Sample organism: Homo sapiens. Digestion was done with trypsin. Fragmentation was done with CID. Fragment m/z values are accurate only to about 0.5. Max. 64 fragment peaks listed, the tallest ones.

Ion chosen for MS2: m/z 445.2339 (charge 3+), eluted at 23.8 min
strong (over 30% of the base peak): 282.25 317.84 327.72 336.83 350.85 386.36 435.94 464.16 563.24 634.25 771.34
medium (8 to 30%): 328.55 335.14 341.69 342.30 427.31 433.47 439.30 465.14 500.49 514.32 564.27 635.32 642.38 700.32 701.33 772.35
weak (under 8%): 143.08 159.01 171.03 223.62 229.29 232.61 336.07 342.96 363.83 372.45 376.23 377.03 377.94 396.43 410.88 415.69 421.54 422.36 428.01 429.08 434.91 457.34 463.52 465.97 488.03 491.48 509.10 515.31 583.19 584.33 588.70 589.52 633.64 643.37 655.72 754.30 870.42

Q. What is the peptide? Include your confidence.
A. {"(tmt)-INGWAVEC(cam)R": "99%"}

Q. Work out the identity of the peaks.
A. 159.01: imm. W, 232.61: y3^2, 282.25: y4^2, 317.84: y5^2, 335.14: y2, 341.69: b4-H2O^2, 350.85: b4^2, 386.36: b5^2, 410.88: y6^2, 435.94: b6^2, 457.34: b2, 464.16: y3, 465.14: y3 iso1, 500.49: b7^2, 514.32: b3, 515.31: b3 iso1, 563.24: y4, 564.27: y4 iso1, 634.25: y5, 635.32: y5 iso1, 700.32: b4, 701.33: b4 iso1, 771.34: b5, 772.35: b5 iso1, 870.42: b6